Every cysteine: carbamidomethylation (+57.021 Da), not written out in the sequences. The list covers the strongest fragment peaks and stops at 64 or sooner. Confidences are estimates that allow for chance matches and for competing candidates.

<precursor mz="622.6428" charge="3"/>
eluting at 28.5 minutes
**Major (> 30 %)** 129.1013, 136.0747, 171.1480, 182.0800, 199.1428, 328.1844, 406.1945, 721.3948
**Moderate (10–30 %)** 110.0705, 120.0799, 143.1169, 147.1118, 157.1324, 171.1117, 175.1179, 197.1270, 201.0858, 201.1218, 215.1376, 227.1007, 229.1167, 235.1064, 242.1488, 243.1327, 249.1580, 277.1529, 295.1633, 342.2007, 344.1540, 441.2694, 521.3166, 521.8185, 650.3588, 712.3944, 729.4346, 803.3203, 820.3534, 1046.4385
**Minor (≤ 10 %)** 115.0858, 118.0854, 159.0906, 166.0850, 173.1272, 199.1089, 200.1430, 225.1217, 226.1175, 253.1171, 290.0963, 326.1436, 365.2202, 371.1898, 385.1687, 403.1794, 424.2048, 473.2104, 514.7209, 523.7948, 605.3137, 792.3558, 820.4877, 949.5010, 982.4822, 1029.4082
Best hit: QADREGYPEVAEAFKR
Chance of being right: 99%
Close rivals: none
Mods: none; Theoretical neutral mass: 1864.9068 Da; Precursor error: -0.1 ppm; Intensity explained: 22%; Bonds covered: 8 of 15; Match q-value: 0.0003
Assigned peaks: immonium F = 120.0799, immonium Y = 136.0747, y1 = 175.1179, internal VAEA = 371.1898, b9-H2O++ = 514.7209, y4 = 521.3166, y10++ = 605.3137, y5 = 650.3588, y6 = 721.3948, a7 = 792.3558, b7-NH3 = 803.3203, b7 = 820.3534, y8 = 949.5010, b9 = 1046.4385

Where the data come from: Experimental condition: organism: human gut metagenome; material: feces (ex vivo cultured gut microbiota). Protein cleavage by trypsin. Instrument used: Orbitrap Exploris 480. Fragmentation used: HCD.